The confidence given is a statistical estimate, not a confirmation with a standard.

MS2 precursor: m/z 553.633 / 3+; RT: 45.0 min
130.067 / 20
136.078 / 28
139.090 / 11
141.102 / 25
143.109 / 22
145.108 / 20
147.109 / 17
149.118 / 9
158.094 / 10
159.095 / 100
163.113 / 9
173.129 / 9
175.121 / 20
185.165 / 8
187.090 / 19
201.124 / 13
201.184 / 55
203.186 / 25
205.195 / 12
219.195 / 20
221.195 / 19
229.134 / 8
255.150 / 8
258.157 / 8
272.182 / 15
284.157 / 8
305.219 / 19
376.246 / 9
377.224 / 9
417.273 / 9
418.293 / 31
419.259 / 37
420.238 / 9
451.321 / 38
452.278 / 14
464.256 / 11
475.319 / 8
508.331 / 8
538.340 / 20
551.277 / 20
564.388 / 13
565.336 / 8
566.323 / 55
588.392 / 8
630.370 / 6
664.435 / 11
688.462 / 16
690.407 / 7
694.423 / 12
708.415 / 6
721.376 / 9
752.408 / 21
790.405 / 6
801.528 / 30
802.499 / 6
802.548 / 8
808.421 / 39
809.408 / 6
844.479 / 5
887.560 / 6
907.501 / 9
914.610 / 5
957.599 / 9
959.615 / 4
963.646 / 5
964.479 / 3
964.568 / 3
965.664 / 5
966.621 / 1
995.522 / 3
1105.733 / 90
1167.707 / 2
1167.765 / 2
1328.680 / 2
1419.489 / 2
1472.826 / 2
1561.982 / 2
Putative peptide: (itraq8)-NFWVSGLSSTTR - 99%
Modified residues: an iTRAQ 8-plex tag on the N-terminus | Explained intensity: 32% | Cleavages seen: 10 of 11 | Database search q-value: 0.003 | Order not shown by the fragments: none
Interpreted peaks: y1 = 175.12, y3 = 377.22, y4 = 464.26, y5 = 551.28, y7 = 721.38, y8 = 808.42, y9 = 907.50, b1 = 419.26, b2 = 566.32, b3 = 752.41, b6 = 995.52, y1-NH3 = 158.09, y2-H2O = 258.16, y8-H2O = 790.41, a2 = 538.34, W immonium = 159.10

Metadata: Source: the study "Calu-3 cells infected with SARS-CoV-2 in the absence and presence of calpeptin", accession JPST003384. The sample was obtained from Homo sapiens. Recorded for this sample: strain: Calu-3; material: cells. Digestion was done with trypsin. Mass spectrometer: TripleTOF 5600.